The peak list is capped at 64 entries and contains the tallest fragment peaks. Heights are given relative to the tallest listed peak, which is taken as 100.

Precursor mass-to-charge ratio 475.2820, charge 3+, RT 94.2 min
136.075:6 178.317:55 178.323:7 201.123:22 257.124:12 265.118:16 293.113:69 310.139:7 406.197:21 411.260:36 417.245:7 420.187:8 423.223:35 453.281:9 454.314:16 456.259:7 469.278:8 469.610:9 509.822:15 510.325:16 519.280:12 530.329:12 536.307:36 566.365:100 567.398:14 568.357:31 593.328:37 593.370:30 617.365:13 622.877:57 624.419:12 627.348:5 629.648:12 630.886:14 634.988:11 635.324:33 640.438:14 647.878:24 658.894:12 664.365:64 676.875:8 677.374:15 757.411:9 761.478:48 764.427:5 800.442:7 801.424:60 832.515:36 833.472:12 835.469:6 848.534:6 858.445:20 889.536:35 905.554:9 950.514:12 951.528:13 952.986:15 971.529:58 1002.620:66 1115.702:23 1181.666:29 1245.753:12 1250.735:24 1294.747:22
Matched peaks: y6+ 640.44 | y8+ +AH 848.53 | y9+ +G 905.55 | y9++ 453.28 | y10++ +L 509.82 | y11++ +I 566.37 | y12++ +E 630.89 | z4+ 454.31 | z5+ +I 567.40 | z6+ +G 624.42 | z7+ +H 761.48 | z8+ +A 832.52 | z9+ +G 889.54 | z10+ +L 1002.62 | z11+ +I 1115.70 | z12++ +E 622.88 | b2+ +YE 293.11 | b3+ +I 406.20 | b4+ +L 519.28 | c2+ +YE 310.14 | c3+ +I 423.22 | c4+ +L 536.31 | c5+ +G 593.33 | c6+ +A 664.37 | c7+ +H 801.42 | c8+ +G 858.45 | c9+ +I 971.53 | c11+ +LP 1181.67 | c12+ +L 1294.75 | c12++ 647.88 | z12+H+ 1245.75 | a2+ 265.12 | p-H2O+++ 469.28 | p-NH3+++ 469.61 | imm. Y 136.08 | y10++ isotope 510.33
Ranked matches:
* YEILGAHGILPLK (confidence 99%)
Formula: C68H110N16O17
Matched intensity: 70%
Cleavages seen: 11 of 12
Measured neutral mass: 1422.824 Da
Residues whose order the peaks leave open: L10-P11

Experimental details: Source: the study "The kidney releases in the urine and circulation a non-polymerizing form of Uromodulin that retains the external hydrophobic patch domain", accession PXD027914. Sample details: organism: Homo sapiens; method: Orbitrap Fusion Lumos, trypsin digest, EThcD. Digestion protease: trypsin. Fragmentation method: EThcD.